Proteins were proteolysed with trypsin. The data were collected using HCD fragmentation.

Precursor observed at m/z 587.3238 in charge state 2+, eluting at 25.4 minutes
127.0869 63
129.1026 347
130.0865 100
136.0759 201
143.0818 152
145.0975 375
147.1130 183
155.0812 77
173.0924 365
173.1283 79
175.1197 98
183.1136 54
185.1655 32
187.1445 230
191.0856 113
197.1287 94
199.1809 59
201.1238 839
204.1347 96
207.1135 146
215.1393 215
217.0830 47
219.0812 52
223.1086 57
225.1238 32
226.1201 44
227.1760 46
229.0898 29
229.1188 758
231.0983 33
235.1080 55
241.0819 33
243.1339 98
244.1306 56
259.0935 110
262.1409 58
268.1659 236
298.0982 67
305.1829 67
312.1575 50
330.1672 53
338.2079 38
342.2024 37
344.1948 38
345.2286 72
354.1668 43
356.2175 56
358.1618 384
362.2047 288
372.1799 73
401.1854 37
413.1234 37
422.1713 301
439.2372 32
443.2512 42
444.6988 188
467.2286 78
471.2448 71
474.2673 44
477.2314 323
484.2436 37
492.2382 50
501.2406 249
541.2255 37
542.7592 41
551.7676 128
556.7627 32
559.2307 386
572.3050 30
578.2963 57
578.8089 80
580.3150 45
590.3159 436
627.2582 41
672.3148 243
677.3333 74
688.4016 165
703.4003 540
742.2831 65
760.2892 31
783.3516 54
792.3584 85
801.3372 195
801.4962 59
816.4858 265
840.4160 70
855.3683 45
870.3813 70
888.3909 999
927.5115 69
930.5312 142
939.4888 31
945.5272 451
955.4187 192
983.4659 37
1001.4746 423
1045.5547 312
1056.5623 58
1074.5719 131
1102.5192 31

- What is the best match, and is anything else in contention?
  {"VEEIIIDGTGK": "secure"}

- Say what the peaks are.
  {"y1-H2O": 129.1026, "y1-NH3": 130.0865, "y1": 147.1130, "a2": 201.1238, "y2": 204.1347, "b2": 229.1188, "y3": 305.1829, "a3": 330.1672, "internal EII-H2O": 338.2079, "internal IID": 342.2024, "y4-H2O": 344.1948, "internal EEI-H2O": 354.1668, "internal EII": 356.2175, "b3": 358.1618, "y4": 362.2047, "internal EEI": 372.1799, "a4": 443.2512, "b4": 471.2448, "y5": 477.2314, "y6-H2O": 572.3050, "parent-NH3^2": 578.8089, "y6": 590.3159, "y7": 703.4003, "y8": 816.4858, "y9-H2O": 927.5115, "y9": 945.5272, "y10-H2O": 1056.5623, "y10": 1074.5719}